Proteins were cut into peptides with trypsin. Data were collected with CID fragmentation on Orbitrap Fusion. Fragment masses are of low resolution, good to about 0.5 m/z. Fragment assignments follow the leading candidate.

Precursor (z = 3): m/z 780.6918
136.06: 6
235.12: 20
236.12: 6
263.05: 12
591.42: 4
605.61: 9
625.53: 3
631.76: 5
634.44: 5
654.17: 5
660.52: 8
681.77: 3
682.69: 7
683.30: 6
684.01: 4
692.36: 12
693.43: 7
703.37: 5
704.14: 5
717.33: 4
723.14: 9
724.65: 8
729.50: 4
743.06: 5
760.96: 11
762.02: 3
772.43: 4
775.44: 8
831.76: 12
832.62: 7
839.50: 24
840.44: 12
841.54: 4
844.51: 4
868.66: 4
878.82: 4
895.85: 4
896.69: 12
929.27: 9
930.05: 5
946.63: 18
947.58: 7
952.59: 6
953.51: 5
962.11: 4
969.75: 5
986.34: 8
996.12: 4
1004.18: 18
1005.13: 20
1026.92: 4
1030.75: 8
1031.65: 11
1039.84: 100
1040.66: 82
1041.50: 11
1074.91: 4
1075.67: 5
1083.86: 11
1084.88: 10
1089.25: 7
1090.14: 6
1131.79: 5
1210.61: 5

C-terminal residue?
K (lysine).

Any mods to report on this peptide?
No, nothing to report.

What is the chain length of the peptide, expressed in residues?
20 amino acid residues.

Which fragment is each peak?
729.50	y6+
844.51	y7+ +D
723.14	y12++
831.76	y14++ +SE
895.85	y15++ +E
946.63	y16++ +T
1004.18	y17++ +D
1039.84	y18++ +A
263.05	b2+ +YV
605.61	b11++
235.12	a2+
1030.75	y8+ or y18-H2O++

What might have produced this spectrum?
YVADTESEQADTWDLSERPK, probability 0.99

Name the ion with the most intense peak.
m/z 1039.84 is labelled y18++, which refers to the last 18 residues (ADTESEQADTWDLSERPK), charge 2+.

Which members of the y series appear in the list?
y6, y7, y12, y14, y15, y16, y17 and y18.

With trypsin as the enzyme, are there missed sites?
None.

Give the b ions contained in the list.
b2 and b11.